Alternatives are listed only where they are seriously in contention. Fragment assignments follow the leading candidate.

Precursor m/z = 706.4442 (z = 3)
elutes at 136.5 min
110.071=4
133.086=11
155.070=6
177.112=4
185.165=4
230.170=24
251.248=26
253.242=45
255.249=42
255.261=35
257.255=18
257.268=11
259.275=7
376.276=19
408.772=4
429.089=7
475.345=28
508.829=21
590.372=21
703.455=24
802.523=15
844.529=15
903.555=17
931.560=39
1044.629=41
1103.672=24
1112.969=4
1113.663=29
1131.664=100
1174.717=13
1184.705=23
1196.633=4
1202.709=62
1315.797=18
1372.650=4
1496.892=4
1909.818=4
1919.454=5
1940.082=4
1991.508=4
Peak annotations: 376.276 = y1 +K[TMT6plex], 475.345 = y2 +V, 590.372 = y3 +D, 703.455 = y4 +L, 802.523 = y5 +V, 844.529 = b4, 931.560 = b5 +S, 1202.709 = b8 +LSA, 1315.797 = b9 +L, 1113.663 = b7-H2O, 1184.705 = b8-H2O, 1174.717 = a8, 230.170 = tag ion
Candidates:
1. [TMT6plex]-K[TMT6plex]GAESLSALVLDVK[TMT6plex]: 99%
Modified residues: a TMT 6/10/11-plex tag on the N-terminus, a TMT 6/10/11-plex tag on K1 and a TMT 6/10/11-plex tag on K14
Monoisotopic mass: 2116.3076 Da
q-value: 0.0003
From protein: Thymidine phosphorylase (A0A3Q2EFP3)
Location: 190-203
Taxon: Cyprinodon variegatus
Order not fixed by the main ion series: K1-E4, L6-A8

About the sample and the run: The sample is from Cyprinodon variegatus. Sample details: run type: fraction series; material: liver; sex: male; TMT mix: 5 ethinyl estradiol 100 ng/L pools and 5 solvent control (DMSO) pools; time: 7 days exposure. Proteolytic enzyme: trypsin. Recorded on LTQ Orbitrap Elite.